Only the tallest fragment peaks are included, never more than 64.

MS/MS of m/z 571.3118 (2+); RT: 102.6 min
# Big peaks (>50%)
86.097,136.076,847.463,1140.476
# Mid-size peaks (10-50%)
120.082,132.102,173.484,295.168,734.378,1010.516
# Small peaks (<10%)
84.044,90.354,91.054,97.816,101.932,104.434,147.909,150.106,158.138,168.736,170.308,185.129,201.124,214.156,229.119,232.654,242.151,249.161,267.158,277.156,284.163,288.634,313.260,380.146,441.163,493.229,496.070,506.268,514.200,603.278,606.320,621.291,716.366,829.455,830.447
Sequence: QIYTDIIYI
Confidence: 0.99
Chemical formula: C55H84N10O16
Mass error: +2.1 ppm
Observed mass: 1140.609 Da
Annotated peaks: 84.044 -> imm Q-17; 86.097 -> imm L/I; 132.102 -> y1; 136.076 -> imm Y; 201.124 -> int DI-28; 214.156 -> a2; 229.119 -> int DI; 242.151 -> b2; 277.156 -> y2-18; 295.168 -> y2; 380.146 -> int YTD; 493.229 -> int IYTD; 506.268 -> b4; 603.278 -> b5-18; 621.291 -> b5; 716.366 -> b6-18; 734.378 -> b6; 829.455 -> b7-18; 830.447 -> b7-17; 847.463 -> b7; 1010.516 -> b8

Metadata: The material is from Homo sapiens. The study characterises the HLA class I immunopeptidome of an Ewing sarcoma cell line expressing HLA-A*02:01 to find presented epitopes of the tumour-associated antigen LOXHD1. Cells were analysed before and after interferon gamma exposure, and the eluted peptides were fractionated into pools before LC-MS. Experimental condition: run type: fraction series; strain: SK-N-MC expressing HLA-A*02:01; material: cells; health: Ewing sarcoma; treatment: untreated; extract: HLA class I peptides (bb7.2 immunoprecipitation); fraction: 5. Protease: none. Measurements were performed with Orbitrap Fusion as the instrument.